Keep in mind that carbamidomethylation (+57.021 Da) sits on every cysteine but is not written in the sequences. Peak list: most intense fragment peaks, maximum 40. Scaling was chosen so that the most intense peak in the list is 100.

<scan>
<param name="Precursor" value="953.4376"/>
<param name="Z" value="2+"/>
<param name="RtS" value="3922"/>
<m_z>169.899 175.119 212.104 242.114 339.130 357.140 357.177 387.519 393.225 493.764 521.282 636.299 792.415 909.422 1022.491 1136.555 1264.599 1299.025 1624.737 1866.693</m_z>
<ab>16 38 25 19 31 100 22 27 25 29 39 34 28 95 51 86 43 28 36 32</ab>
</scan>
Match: DAPGSDVQNLSWDQAFR
Assignment confidence: secure, 99%
Modifications: none
Elemental formula: C82H120N24O29
Precursor error: -2.4 ppm
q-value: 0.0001
Source protein: Extended synaptotagmin-2 (MMYC01_204627, A0A175WAF0)
Position in protein: 389-405
Neutral mass: 1904.861 Da
Order taken from the database: D1-V7, S11-W12, A15-F16
Interpreted peaks:
internal PGSD: 357.140
y7: 909.422
y9: 1136.555
y8: 1022.491
y10: 1264.599
y4: 521.282
y1: 175.119
y5: 636.299
y3: 393.225
internal PGS: 242.114

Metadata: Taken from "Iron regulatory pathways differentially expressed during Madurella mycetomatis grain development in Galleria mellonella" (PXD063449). Organism(s): Madurella mycetomatis. Sample conditions: strain: MM55; material: mycelia; treatment: iron limitation; time: 7 days; medium: iron-deplete yeast nitrogen base with glucose and glutamine, pH 6.5; extract: SDS lysate, FASP tryptic digest. The protein sample was treated with trypsin for digestion. The instrument in this experiment was Q Exactive; ions were fragmented by HCD.